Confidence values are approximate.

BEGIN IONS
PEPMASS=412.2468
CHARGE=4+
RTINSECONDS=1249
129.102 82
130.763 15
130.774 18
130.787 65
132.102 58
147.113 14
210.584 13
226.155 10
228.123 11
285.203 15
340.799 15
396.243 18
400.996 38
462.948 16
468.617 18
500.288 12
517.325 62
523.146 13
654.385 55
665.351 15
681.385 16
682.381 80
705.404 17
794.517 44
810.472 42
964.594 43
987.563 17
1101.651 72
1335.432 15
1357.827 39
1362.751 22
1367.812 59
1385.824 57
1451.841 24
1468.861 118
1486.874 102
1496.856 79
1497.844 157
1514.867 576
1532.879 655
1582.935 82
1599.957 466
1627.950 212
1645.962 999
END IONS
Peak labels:
ion	m/z
y1 +L	132.102
y7	964.594
y8 +H	1101.651
y10^2 +PY	681.385
b2 +RK	285.203
b5 +PYH	682.381
b6 +K	810.472
b10	1385.824
b11 +E	1514.867
b5-NH3	665.351
b10-H2O	1367.812
b11-H2O	1496.856
b11-NH3	1497.844
a5	654.385
a10	1357.827
a11	1486.874
parent	1645.962
Candidate: RKPYHKKRKYEL
Reliability: confident
Alternative assignments: nothing close
Modified residues: none; Monoisotopic mass: 1644.9576 Da; Bond coverage: 6 of 11; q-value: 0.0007; Protein: Small ribosomal subunit protein eS8 (RPS8, P62241); Protein's organism: Homo sapiens

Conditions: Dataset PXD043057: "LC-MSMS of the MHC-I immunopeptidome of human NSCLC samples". organism=Homo sapiens. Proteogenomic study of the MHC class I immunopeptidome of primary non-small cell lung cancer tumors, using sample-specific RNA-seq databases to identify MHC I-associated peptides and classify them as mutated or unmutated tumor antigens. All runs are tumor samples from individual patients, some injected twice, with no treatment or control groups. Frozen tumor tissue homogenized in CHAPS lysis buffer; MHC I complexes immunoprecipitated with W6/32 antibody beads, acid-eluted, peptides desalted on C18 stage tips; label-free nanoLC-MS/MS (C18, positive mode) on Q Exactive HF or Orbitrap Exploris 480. The samples were not digested with a protease.